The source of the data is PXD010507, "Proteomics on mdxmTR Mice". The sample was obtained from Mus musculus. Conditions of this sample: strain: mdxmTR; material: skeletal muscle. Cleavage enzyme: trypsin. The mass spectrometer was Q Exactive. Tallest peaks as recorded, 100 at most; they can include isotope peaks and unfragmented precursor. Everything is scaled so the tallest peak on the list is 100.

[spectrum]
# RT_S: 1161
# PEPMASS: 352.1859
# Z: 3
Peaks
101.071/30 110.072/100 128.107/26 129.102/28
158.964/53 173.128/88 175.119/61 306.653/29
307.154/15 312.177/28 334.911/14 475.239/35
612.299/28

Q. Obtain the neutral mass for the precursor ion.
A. Result 1053.536 Da; calc: (m/z − 1.00728) × 3.

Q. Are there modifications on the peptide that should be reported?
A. No.

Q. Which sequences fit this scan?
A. TVIEHYHR
Estimated confidence: 0.99

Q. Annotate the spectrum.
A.
110.072  immonium H
173.128  a2
175.119  y1
306.653  y4++
307.154  y4++ iso1
312.177  y2
475.239  y3
612.299  y4

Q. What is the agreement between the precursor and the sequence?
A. Error +0.3 ppm vs. calculated m/z 352.1858.

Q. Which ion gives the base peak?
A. At m/z 110.072 the ion is immonium H, which denotes the immonium ion of histidine.

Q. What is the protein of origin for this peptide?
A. Myosin-binding protein C, slow-type (Mybpc1, A0A571BEN1), residues 949 to 956.